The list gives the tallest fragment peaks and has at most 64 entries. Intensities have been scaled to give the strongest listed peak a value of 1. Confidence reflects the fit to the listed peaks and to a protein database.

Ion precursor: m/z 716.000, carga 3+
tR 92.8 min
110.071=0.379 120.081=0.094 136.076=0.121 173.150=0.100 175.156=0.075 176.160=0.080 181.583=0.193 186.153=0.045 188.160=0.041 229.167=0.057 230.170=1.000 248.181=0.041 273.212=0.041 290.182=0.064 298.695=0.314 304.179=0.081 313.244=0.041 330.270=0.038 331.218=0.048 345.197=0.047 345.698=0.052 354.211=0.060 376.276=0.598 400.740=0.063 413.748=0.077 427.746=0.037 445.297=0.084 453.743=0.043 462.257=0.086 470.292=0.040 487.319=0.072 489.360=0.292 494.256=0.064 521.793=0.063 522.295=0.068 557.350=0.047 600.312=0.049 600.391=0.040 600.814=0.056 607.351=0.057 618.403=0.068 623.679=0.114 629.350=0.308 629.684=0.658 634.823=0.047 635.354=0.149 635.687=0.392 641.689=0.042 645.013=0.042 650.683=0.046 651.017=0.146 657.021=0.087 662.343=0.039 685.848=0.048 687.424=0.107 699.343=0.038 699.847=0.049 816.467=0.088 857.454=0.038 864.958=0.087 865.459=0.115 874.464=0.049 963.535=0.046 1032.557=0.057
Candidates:
#1 (+229.16)-TRHM(+15.99)FS(+79.97)FES(+79.97)EIK(+229.16)	almost certain
Modifications: a TMT 6/10/11-plex tag on the N-terminus, oxidation on M4, phosphorylation on S6, phosphorylation on S9 and a TMT 6/10/11-plex tag on K12 | Chemical formula: C83[13C]8H144N20[15N]2O31P2S | Intensity explained: 40% | Cleavages seen: 5 of 11 | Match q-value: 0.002 | Taxon: Plasmodium falciparum | Observed mass: 2144.978 Da
Peaks accounted for:
imm. H 110.071
imm. F 120.081
whole tag 230.170
b3-NH3^2 304.179
b1 331.218
y1 376.276
b2-NH3 470.292
b2 487.319
y2 489.360
b6-H3PO4^2 494.256
y3-H2O 600.391
b3-NH3 607.351
y3 618.403
y4-H3PO4 687.424
y5-H3PO4 816.467
y6-H3PO4 963.535

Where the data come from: In terms of species, the sample is from Plasmodium falciparum 3D7. Sample conditions: strain: 3D7 DiCre PP7-HA:loxP; material: schizonts (saponin-lysed parasite pellet); medium: RPMI 1640 with Albumax II in human erythrocytes; extract: SMOAC phosphopeptide enrichment, basic reversed-phase fractionation; tmt channels: vehicle (DMSO) vs rapamycin-induced PP7 disruption, 5 each; fraction: fraction 4. Protein cleavage by trypsin. Tandem mass spectra were obtained on Orbitrap Eclipse by means of HCD fragmentation.